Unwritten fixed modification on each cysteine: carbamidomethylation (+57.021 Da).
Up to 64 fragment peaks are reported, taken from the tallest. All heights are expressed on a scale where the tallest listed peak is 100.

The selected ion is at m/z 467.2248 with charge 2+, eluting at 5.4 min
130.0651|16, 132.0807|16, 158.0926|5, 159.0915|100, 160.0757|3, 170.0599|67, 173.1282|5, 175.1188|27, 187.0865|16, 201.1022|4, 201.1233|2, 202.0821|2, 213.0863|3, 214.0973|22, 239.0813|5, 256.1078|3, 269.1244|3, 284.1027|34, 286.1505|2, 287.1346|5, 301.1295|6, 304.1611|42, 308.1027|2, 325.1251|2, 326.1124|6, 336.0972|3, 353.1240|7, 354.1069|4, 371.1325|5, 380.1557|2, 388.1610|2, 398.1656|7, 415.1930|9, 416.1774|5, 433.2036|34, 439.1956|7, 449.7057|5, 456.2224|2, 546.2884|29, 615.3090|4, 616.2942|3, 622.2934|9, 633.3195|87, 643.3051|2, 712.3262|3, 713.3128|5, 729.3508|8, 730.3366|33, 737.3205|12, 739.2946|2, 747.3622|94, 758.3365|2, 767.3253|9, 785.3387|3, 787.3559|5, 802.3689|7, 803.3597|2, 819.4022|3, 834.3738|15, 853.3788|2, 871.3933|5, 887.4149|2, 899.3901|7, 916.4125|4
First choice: WNSIEER
Est. probability: 0.99
Mods: none; Molecular formula: C40H60N12O14; Calculated monoisotopic mass: 932.4352 Da; Error: -0.2 ppm; Explained intensity: 64%; Bond coverage: 6 of 6; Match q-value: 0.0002; Observed mass: 932.435 Da; Residues the ladder does not order: none
Marked peaks: {"y1-NH3": 158.0926, "imm. W": 159.0915, "internal SI-CO": 173.1282, "y1": 175.1188, "internal SI": 201.1233, "internal NS": 202.0821, "b2-NH3": 284.1027, "y2-H2O": 286.1505, "y2-NH3": 287.1346, "b2": 301.1295, "y2": 304.1611, "b3-NH3": 371.1325, "b3": 388.1610, "y3-H2O": 415.1930, "y3-NH3": 416.1774, "y3": 433.2036, "y4": 546.2884, "y5-H2O": 615.3090, "y5-NH3": 616.2942, "y5": 633.3195, "y6-H2O": 729.3508, "y6-NH3": 730.3366, "y6": 747.3622}

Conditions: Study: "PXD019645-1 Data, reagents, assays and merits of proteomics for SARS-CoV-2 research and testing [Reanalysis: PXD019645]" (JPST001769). Digestion: trypsin. Note that the instrument was Orbitrap Fusion Lumos.